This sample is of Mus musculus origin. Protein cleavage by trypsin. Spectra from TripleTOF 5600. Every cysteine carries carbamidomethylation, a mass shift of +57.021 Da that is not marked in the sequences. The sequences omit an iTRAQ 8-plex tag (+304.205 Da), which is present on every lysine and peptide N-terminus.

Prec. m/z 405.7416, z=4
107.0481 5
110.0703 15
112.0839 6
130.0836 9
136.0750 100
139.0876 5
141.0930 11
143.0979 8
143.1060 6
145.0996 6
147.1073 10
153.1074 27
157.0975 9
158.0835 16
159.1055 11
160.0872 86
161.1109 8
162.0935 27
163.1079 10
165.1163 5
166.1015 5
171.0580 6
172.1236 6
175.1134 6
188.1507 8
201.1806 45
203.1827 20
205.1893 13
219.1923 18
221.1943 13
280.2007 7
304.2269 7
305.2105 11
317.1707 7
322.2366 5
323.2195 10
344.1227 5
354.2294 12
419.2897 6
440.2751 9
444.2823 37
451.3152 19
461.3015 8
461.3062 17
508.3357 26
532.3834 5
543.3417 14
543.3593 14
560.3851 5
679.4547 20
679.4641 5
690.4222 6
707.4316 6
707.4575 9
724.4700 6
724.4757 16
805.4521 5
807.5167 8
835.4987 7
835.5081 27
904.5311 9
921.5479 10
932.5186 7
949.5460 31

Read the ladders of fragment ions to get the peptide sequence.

The neutral mass of the precursor (m/z 405.7416, 4+) is 1618.937 Da.

The b ions, taken from the N-terminus, build up from a proton (1.007):
b1 461.3062: +460.2989 = R with the terminal +304.21
b2 560.3851: +99.0789 = V
b3 707.4575: +147.0724 = F
b4 835.5081: +128.0506 = Q
b5 949.5460: +114.0379 = N
Remainder from the last b ion to MH+ minus water: 652.39 = a gap that this step does not resolve

Together the steps give RVFQN{652.39}, with each open stretch written as its mass.

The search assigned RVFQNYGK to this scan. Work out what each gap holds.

652.39 Da is YGK[+304.2054], whose residues add up to 652.385.
Peptide mass: 1618.940 Da (calculated).

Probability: 99%
Fragment assignments: imm. Y 136.08, cleaved tag 305.21, b3²⁺ 354.23, y1 451.32, b1 461.31, y2 508.34, a2 532.38, b2-NH3 543.36, b2 560.39, a3 679.45, b3-NH3 690.42, b3 707.46, a4 807.52, b4 835.51, a5 921.55, b5-NH3 932.52, b5 949.55